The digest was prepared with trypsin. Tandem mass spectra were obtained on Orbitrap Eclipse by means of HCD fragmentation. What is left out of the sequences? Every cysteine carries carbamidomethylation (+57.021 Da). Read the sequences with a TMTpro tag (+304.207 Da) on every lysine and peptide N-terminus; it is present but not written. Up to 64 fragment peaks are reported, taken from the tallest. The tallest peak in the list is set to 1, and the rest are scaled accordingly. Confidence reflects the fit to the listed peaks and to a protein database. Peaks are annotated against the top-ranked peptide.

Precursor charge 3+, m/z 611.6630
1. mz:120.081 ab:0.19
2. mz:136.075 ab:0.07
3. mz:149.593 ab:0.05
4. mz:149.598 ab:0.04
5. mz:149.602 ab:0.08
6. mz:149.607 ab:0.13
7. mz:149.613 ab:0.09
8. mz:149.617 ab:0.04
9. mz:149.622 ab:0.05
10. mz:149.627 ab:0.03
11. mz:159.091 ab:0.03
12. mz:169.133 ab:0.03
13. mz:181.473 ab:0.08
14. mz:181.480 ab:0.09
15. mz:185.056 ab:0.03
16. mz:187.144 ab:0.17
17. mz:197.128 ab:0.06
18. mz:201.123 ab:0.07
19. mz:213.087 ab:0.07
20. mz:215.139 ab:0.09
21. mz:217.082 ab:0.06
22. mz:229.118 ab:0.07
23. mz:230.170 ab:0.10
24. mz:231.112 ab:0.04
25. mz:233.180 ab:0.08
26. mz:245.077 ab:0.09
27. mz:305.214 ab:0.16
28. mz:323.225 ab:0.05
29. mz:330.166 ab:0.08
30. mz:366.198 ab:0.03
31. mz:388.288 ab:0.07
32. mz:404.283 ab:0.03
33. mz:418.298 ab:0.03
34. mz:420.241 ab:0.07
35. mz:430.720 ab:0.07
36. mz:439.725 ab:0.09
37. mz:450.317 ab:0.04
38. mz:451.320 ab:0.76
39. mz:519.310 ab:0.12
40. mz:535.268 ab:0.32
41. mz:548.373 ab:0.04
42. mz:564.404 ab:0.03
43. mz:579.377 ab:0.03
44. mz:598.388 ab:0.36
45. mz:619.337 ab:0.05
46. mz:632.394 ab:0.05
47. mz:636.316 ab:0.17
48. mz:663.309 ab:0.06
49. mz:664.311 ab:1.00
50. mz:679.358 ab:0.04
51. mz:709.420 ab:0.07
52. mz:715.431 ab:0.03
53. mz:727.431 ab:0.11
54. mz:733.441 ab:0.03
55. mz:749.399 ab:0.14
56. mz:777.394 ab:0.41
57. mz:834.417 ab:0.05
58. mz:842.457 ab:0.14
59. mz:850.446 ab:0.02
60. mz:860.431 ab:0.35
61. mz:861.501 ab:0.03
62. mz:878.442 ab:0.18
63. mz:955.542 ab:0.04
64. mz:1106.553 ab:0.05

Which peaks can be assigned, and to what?
y1 451.320
y2 598.388
y3 727.431
y4 842.457
y5 955.542
b1 420.241
b2 535.268
b3 664.311
b4 777.394
b5 878.442
b7 1106.553
y3-H2O 709.420
b5-H2O 860.431
a3 636.316
a4 749.399
a5 850.446
int. IT-CO 187.144
int. IT-H2O 197.128
int. LD-CO 201.123
int. IT 215.139
int. DQ(+0.98)-CO 217.082
int. LD 229.118
int. DQ(+0.98) 245.077
int. TLD 330.166
immonium F 120.081
whole tag 305.214

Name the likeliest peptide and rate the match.
#1 DDQ(+0.98)ITLDEFK (99%)